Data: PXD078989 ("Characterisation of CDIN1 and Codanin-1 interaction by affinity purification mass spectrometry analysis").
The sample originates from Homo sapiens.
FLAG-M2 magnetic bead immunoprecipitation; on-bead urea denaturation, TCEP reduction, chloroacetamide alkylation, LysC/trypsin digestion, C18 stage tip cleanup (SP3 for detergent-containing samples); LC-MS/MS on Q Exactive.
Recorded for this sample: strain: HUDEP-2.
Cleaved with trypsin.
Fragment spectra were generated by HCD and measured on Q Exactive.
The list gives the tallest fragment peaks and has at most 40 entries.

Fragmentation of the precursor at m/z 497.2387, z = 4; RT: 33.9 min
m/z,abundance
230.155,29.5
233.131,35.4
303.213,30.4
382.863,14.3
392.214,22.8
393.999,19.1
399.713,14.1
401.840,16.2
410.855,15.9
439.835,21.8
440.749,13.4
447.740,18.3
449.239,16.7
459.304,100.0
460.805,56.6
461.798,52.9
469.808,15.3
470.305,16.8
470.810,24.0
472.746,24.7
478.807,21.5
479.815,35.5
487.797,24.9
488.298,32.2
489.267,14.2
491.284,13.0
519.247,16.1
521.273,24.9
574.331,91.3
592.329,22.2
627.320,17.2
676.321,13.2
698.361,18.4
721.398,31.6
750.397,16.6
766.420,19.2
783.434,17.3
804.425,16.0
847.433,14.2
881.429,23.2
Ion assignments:
| m/z | ion |
|---|---|
| 303.213 | y2 |
| 459.304 | y4 |
| 230.155 | y4²⁺ |
| 574.331 | y5 |
| 721.398 | y6 |
| 881.429 | y7 |
| 233.131 | a2 |
Call: M[Oxidation]LGNGRLEAM[Oxidation]C[Carbamidomethyl]FDGVKR - 0.90
PTMs: oxidation on M1, oxidation on M10 and carbamidomethylation on C11
Matched intensity: 33%
Backbone bonds with an ion: 5 of 16
Precursor neutral mass: 1984.926 Da